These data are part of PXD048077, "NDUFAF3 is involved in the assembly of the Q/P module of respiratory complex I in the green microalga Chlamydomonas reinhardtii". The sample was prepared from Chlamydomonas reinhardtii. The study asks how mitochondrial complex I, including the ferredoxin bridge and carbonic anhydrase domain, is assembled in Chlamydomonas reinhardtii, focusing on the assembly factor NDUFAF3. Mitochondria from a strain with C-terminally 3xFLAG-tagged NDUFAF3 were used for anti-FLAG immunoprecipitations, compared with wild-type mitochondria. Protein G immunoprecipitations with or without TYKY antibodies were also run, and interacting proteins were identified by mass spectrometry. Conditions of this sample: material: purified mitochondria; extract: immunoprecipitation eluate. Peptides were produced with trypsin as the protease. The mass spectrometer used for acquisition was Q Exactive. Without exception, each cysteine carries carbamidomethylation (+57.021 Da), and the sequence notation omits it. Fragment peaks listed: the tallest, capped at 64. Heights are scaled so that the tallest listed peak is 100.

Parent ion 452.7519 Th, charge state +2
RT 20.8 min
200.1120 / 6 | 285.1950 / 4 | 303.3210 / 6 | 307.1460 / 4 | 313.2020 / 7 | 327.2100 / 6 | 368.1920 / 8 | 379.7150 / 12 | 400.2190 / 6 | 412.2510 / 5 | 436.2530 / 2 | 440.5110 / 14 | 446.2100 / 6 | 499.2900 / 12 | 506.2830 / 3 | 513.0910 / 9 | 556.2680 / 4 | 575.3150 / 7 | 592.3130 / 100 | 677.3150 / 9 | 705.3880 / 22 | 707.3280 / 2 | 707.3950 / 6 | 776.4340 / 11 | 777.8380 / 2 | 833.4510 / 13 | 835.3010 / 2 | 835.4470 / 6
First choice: AGALSVVCK - 0.99
Monoisotopic mass: 903.4848 Da
Matched intensity: 63%
Backbone bonds with an ion: 7 of 8
Organism: Chlamydomonas reinhardtii
Stretches of unproven order: C8-K9
Fragment ions: y5 at 592.3130 | y6 at 705.3880 | y8 at 833.4510 | y7-H2O^2+ at 379.7150 | b6 at 499.2900 | y7 at 776.4340 | SVVC internal at 446.2100 | b5 at 400.2190 | y2 at 307.1460